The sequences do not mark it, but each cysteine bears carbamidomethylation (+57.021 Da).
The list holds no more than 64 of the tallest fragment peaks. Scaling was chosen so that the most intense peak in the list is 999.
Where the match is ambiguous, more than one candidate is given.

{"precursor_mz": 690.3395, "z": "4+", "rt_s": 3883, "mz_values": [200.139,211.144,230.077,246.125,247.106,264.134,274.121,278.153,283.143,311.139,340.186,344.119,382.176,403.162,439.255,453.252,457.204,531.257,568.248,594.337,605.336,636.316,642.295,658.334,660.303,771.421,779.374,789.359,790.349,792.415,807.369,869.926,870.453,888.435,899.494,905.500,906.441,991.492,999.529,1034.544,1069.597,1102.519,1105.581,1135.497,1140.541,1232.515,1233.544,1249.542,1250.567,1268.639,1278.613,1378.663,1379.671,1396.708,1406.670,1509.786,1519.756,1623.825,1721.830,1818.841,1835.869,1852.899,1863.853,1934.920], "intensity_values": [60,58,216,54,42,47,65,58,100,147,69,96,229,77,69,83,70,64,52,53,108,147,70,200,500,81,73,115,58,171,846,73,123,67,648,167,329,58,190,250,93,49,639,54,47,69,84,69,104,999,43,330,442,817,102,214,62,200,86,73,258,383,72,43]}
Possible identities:
* KCLEEFVNDNIQYAEIRPNFMK	confident
Calculated monoisotopic mass: 2757.3255 Da
Error: +1.2 ppm
Bond coverage: 15 of 21
Source protein: Adenosine deaminase domain-containing protein (SMACR_07113, A0A8S8ZWW9)
Protein positions: 433-454
Organism: Sordaria macrospora
Neutral mass: 2757.329 Da
Residues whose order the peaks leave open: K1-E4, P18-F20, M21-K22
Assigned peaks: 230.08 = internal-ND, 246.13 = internal-CL-CO, 274.12 = internal-CL, 278.15 = y2, 344.12 = internal-NDN, 403.16 = internal-CLE, 453.25 = y7++, 457.20 = internal-NDNI, 531.26 = b4, 568.25 = b9++, 636.32 = y5, 642.30 = b5-H2O, 660.30 = b5, 779.37 = a6, 789.36 = b6-H2O, 790.35 = b6-NH3, 792.42 = y6, 807.37 = b6, 869.93 = y14++, 888.44 = b7-H2O, 905.50 = y7, 906.44 = b7, 1034.54 = y8, 1105.58 = y9, 1135.50 = b9, 1232.52 = b10-NH3, 1249.54 = b10, 1268.64 = y10, 1379.67 = y11-NH3, 1396.71 = y11, 1509.79 = y12, 1623.83 = y13, 1721.83 = y14-NH3, 1835.87 = y15-NH3, 1852.90 = y15, 1934.92 = y16-NH3

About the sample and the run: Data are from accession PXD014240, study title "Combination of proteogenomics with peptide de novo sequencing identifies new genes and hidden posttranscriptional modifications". Source species: Sordaria macrospora. The sample: strain: R19027 (wild type); genotype: wild type; genome: PRJNA391581; material: mycelium; time: 7 days; medium: BMM liquid medium; method: trypsin digestion, pH 8. Proteolysis was carried out with trypsin.